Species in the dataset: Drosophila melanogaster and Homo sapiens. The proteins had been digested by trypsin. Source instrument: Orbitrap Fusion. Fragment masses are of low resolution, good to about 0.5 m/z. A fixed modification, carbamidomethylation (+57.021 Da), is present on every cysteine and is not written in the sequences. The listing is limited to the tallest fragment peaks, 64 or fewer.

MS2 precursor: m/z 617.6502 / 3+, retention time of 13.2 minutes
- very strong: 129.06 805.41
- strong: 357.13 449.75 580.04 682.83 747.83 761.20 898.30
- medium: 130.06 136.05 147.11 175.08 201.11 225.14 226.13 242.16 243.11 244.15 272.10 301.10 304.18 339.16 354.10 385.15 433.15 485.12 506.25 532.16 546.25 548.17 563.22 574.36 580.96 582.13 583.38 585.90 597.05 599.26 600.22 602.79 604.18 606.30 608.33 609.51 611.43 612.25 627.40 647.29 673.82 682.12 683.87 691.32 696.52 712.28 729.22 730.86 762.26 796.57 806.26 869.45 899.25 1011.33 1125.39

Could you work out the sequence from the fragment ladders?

For precursor m/z 617.6502 and charge 3+: neutral mass 1849.929 Da.

From a start of water plus a proton (19.018), the y ions read from the C-terminal end:
y1 175.08: +156.06 = R
y2 304.18: +129.10 = E
y3 433.15: +128.97 = E
y4 548.17: +115.02 = D
y5 647.29: +99.12 = V
y6 761.20: +113.91 = N
y7 898.30: +137.10 = H
y8 1011.33: +113.03 = L/I
y9 1125.39: +114.06 = N
How far from the last y ion to MH+? 725.55 = a stretch that the mass alone does not identify

Stepping through the b ions from the N-terminus, beginning from a proton (1.007):
b2 242.16: +241.15 = a gap that may be K/Q + L/I (this step gives no order)
b3 357.13: +114.97 = D

The complement of y 1125.39 lies 369.42 from b 357.13: a stretch that the mass alone does not identify

Sequence with mass gaps: {241.15}D{369.42}NLHNVDEER. Leu and Ile weigh the same, so both are written L.

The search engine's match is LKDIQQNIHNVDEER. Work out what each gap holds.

241.15 Da is LK, whose residues add up to 241.179.
369.42 Da is IQQ, whose residues add up to 369.201.
The peptide's calculated mass is 1849.928 Da.

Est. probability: 99%
Fragment ions:
m/z 805.41: y13 2+
m/z 580.04: y14 3+
m/z 761.20: y6
m/z 898.30: y7
m/z 357.13: b3
m/z 747.83: y12 2+
m/z 449.75: y7 2+
m/z 242.16: b2
m/z 304.18: y2
m/z 433.15: y3
m/z 796.57: y13-H2O 2+
m/z 647.29: y5
m/z 691.32: y11 2+
m/z 899.25: y7 iso1
m/z 175.08: y1
m/z 869.45: y14 2+
m/z 548.17: y4
m/z 627.40: y10 2+
m/z 1011.33: y8
m/z 1125.39: y9
m/z 762.26: y6 iso1
m/z 602.79: b10 2+
m/z 225.14: b2-NH3
m/z 563.22: y9 2+
m/z 506.25: y8 2+
m/z 339.16: b3-H2O